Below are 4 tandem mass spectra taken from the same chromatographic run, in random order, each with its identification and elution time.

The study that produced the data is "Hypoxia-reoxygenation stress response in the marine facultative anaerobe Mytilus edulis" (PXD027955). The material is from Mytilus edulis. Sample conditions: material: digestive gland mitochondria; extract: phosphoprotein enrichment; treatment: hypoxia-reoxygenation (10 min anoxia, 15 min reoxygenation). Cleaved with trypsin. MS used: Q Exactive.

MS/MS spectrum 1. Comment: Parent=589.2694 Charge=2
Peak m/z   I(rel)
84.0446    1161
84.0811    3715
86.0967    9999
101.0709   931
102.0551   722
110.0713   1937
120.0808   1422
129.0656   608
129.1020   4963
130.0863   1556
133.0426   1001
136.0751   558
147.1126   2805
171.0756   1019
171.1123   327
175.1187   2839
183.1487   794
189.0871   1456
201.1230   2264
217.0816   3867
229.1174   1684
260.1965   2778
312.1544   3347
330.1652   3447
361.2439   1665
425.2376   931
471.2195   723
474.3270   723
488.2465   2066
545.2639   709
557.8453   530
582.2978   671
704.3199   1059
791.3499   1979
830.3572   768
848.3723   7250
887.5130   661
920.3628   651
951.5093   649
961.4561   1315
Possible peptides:
* TDIGSDTPTDR | 99%
Peaks accounted for:
immonium L/I: 86.10
y8: 848.37
b2: 217.08
b3: 330.17
b3-H2O: 312.15
y1: 175.12
DI-CO internal: 201.12
y4: 488.25
y7: 791.35
DI internal: 229.12
a2: 189.09
y9: 961.46
y6: 704.32
y8-H2O: 830.36
y4-NH3: 471.22
IG internal: 171.11
Recorded at 34.5 min

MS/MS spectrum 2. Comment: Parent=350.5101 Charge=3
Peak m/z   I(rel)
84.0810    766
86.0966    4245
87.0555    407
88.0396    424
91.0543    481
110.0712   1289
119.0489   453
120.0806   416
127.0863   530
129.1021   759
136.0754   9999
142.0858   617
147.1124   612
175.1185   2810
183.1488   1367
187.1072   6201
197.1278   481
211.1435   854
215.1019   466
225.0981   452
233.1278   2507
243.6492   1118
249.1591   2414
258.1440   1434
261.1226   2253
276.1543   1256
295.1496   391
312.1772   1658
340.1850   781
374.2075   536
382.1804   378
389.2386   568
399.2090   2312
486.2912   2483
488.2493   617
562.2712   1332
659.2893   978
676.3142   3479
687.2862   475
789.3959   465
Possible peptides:
* PYINYSHR | 99%
Peaks accounted for:
immonium Y: 136.08
immonium L/I: 86.10
y5: 676.31
y1: 175.12
a2: 233.13
y3: 399.21
b2: 261.12
y2: 312.18
y4: 562.27
immonium H: 110.07
y5-NH3: 659.29
b4: 488.25
b3: 374.21
y6: 789.40
SH internal: 225.10
immonium N: 87.06
y2-NH3: 295.15
y3-NH3: 382.18
Recorded at 27.5 min

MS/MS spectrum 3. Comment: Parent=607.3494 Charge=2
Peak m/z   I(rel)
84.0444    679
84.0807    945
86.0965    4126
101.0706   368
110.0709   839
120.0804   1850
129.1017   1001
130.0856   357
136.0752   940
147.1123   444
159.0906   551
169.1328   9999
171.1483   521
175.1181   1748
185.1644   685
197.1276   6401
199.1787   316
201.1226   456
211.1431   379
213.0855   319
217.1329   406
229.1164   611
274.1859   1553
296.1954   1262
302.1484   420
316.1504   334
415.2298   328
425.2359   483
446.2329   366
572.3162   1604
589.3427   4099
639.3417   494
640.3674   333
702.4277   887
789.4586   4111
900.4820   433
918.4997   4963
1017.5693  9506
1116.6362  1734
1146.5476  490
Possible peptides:
* PVVESLPFGLR | 99%
Peaks accounted for:
a2: 169.13
y9: 1017.57
b2: 197.13
y8: 918.50
immonium L/I: 86.10
y7: 789.46
y5: 589.34
immonium F: 120.08
y1: 175.12
y10: 1116.64
y5-NH3: 572.32
b3: 296.20
y6: 702.43
immonium E-H2O: 84.04
VE internal: 229.12
b4: 425.24
SL internal: 201.12
y8-H2O: 900.48
PFG internal: 302.15
LP internal: 211.14
VES internal: 316.15
LPFG internal: 415.23
Recorded at 102.3 min

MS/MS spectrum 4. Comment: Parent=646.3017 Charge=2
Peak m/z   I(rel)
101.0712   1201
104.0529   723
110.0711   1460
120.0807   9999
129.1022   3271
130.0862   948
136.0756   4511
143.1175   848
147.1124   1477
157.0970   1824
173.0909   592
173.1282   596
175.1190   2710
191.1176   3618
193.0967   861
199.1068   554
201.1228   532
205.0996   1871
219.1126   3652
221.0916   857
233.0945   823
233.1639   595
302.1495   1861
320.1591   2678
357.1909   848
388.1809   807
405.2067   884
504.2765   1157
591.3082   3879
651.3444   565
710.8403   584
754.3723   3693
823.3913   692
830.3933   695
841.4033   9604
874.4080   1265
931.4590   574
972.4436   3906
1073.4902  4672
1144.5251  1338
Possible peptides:
* FATMSYSVTER | 99%
Peaks accounted for:
immonium F: 120.08
y7: 841.40
y9: 1073.49
immonium Y: 136.08
y8: 972.44
y5: 591.31
y6: 754.37
b2: 219.11
a2: 191.12
y1: 175.12
b3: 320.16
TM-CO internal: 205.10
b3-H2O: 302.15
y10: 1144.53
y4: 504.28
y3: 405.21
TM internal: 233.09
y3-NH3: 388.18
immonium M: 104.05
y7-H2O: 823.39
VT-CO internal: 173.13
AT internal: 173.09
VT internal: 201.12
Recorded at 67.0 min